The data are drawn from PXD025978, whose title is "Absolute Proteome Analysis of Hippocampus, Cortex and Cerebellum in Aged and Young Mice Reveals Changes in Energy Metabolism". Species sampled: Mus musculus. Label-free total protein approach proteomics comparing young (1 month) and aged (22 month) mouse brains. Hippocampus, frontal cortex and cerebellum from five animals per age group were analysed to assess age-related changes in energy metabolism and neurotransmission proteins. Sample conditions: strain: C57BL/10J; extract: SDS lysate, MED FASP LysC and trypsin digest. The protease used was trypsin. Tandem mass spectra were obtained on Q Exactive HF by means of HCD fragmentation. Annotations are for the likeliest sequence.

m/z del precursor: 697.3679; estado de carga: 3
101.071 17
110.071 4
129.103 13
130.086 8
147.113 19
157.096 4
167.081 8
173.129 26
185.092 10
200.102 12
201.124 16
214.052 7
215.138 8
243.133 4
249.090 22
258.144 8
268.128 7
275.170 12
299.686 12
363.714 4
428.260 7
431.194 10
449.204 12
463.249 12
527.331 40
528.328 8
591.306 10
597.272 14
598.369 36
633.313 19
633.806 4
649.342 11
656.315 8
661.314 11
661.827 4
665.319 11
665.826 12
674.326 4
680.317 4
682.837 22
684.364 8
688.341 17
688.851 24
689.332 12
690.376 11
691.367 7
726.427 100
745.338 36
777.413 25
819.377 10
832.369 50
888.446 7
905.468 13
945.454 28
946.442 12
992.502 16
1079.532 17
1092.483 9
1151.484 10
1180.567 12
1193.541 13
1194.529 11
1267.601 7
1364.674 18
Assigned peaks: 101.071 = Imm-Q; 129.103 = y1-H2O; 130.086 = y1-NH3; 147.113 = y1; 157.096 = internal PS-CO; 167.081 = internal PS-H2O; 185.092 = internal PS; 200.102 = internal AQ; 201.124 = y2-NH3; 258.144 = y3-NH3; 275.170 = y3; 299.686 = b6 2+; 363.714 = b7 2+; 428.260 = b4; 463.249 = y5; 527.331 = b5; 591.306 = y6; 598.369 = b6; 674.326 = y14-NH3 2+; 682.837 = y14 2+; 690.376 = y7; 691.367 = parent-H2O 3+; 726.427 = b7; 777.413 = y8; 888.446 = y18 2+; 905.468 = y9; 992.502 = y10; 1079.532 = y11; 1180.567 = y12; 1267.601 = y13; 1364.674 = y14
Rank 1: RASLVAQPSTSSQSVQTSGAK
Assignment confidence: very strong, 99%
Mods: none | Calculated mass: 2089.0764 Da | Precursor mass error: +2.6 ppm | Share of listed intensity explained: 53% | Bonds covered: 16 of 20 | Source protein: SAYSvFN domain-containing protein 1 (Saysd1, Q8K190) | Location: 14-34 | Order not fixed by the main ion series: R1-S3, T17-S18, G19-A20